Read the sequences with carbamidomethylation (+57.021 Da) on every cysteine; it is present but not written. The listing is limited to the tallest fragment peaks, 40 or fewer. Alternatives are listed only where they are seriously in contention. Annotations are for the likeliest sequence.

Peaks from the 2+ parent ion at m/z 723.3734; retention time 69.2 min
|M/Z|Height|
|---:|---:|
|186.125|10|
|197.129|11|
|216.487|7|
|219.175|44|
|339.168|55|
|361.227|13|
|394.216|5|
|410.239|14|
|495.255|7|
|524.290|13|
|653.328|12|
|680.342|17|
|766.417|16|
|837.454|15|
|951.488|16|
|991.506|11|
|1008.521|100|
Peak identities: y3 (361.227) | y4 (524.290) | y5 (653.328) | y6 (766.417) | y7 (837.454) | y8 (951.488) | y9 (1008.521) | b3 (339.168) | b5 (495.255) | b7 (680.342) | y9-NH3 (991.506) | a2 (197.129)
Hits:
- [Gln->pyro-Glu]-QINVGNALEYVSR - confident
Mods: cyclisation to pyroglutamate on the N-terminus | Calculated mass: 1444.7310 Da | Mass error: +0.8 ppm | Cleavages seen: 8 of 12 | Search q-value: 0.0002 | Protein's organism: Homo sapiens | Neutral mass: 1444.732 Da | Order taken from the database: Q1-N3, V11-R13

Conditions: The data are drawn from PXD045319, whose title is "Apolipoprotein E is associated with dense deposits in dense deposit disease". Sample from Homo sapiens. Conditions of this sample: material: laser-microdissected glomeruli (FFPE kidney biopsy); clinical group: C3 glomerulonephritis. For digestion, trypsin was used.